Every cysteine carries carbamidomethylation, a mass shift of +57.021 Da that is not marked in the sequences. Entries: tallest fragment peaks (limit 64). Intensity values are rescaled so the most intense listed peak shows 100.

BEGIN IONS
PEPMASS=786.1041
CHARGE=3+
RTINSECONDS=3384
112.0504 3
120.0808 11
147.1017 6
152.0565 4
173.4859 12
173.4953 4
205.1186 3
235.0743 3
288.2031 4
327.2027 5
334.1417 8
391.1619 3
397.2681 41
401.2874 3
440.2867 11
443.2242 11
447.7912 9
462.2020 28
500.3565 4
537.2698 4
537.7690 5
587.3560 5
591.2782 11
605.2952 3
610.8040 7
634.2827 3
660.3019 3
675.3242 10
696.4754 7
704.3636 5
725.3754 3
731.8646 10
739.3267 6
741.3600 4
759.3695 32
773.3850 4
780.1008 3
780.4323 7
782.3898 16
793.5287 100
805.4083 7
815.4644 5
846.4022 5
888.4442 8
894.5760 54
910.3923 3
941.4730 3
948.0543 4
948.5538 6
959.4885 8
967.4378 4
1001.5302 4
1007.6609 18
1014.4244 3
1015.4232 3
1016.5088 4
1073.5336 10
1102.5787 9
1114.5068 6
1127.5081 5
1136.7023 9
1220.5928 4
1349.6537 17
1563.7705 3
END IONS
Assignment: M[Oxidation]SVQPTVSLGGFEITPPVVLRL - confident
Intensity explained: 64%
Cleavages seen: 17 of 21
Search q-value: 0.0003
Protein match: Nucleophosmin (NPM1, P06748)
Measured neutral mass: 2355.290 Da
Peptide ends: one end was not made by the enzyme
Assignments: imm(F) (120.08), b(2)+ (235.07), y(2)+ (288.20), b(3)+ (334.14), internal GGFE (391.16), y(7)++ (397.27), y(3)+ (401.29), y(8)++ (447.79), b(4)+ (462.20), y(4)+ (500.36), b(6)+ (660.30), y(6)+ (696.48), b(7)-H2O+ (741.36), b(7)+ (759.37), precursor-H2O+++ (780.10), precursor-NH3+++ (780.43), y(7)+ (793.53), b(8)+ (846.40), y(8)+ (894.58), b(9)-H2O+ (941.47), y(18)++ (948.05), y(18)++ M+1 (948.55), b(9)+ (959.49), y(9)+ (1007.66), b(10)+ (1016.51), b(11)+ (1073.53), y(10)+ (1136.70), b(12)+ (1220.59), b(15)+ (1563.77)

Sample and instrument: Organism of origin: Homo sapiens. Sample conditions: strain: SH-SY5Y; material: conditioned culture medium (secretome); genotype: wild type; medium: serum-free RPMI. The proteins had been digested by trypsin. The measurements used Orbitrap Fusion as the mass spectrometer and HCD for fragmentation.